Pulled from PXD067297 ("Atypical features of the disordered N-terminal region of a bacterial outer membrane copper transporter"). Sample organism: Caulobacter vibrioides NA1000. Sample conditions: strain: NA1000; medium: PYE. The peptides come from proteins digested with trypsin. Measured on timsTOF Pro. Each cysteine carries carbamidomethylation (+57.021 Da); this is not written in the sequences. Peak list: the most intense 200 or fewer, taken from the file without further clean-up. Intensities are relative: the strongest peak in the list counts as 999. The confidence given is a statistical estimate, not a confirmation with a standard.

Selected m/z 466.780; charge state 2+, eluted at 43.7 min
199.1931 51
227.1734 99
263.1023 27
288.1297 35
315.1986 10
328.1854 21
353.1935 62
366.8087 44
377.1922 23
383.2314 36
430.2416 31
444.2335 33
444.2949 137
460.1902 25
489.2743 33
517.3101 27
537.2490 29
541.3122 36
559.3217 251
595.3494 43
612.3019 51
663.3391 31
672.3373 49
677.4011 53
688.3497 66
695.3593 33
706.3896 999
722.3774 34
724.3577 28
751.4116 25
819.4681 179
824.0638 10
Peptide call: IIFDLVGR
Certainty: 99%
Chemical formula: C44H73N11O11
Calculated mass: 931.5491 Da
Bond coverage: 4 of 7
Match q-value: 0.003
From protein: Ribonuclease, CafA family (CCNA_02426, A0A0H3C9R2)
Taxon: Caulobacter vibrioides
Precursor neutral mass: 931.545 Da
Order not fixed by the main ion series: L5-R8
Assigned peaks:
  227.1734 b2
  263.1023 int. FD
  328.1854 int. DLV
  444.2949 y4
  489.2743 b4
  541.3122 y5-H2O
  559.3217 y5
  706.3896 y6
  819.4681 y7